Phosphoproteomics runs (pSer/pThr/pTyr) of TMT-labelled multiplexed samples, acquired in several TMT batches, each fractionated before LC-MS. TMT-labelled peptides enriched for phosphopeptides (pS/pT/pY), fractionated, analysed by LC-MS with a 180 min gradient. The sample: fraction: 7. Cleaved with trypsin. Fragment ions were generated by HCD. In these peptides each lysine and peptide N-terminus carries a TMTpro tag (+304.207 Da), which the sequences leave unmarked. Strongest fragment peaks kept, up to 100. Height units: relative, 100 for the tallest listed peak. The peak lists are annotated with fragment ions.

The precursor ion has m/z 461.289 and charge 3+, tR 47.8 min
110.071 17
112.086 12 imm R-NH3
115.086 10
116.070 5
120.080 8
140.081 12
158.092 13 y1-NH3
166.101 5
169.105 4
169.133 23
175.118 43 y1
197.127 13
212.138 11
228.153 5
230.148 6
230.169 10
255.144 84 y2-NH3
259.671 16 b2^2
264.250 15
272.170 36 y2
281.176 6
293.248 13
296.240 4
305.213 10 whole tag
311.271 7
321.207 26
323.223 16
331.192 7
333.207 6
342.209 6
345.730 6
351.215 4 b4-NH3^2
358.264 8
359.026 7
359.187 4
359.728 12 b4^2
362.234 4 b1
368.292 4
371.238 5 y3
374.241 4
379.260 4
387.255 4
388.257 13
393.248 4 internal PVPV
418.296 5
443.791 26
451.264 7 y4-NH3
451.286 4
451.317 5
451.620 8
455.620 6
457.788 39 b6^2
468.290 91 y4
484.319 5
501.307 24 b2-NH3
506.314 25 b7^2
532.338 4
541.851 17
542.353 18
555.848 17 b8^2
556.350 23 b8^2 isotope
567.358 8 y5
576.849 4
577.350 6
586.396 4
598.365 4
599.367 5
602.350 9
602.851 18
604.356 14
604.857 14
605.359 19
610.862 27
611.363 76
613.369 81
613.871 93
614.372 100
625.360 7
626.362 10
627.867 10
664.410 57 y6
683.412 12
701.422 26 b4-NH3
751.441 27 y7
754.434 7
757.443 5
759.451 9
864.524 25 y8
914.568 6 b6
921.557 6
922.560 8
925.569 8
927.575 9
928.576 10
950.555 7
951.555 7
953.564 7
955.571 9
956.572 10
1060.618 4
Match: GRLSPVPVPR - 99%
Modifications: only the fixed ones; Theoretical neutral mass: 1380.8526 Da; Explained intensity: 38%; Neutral mass: 1380.845 Da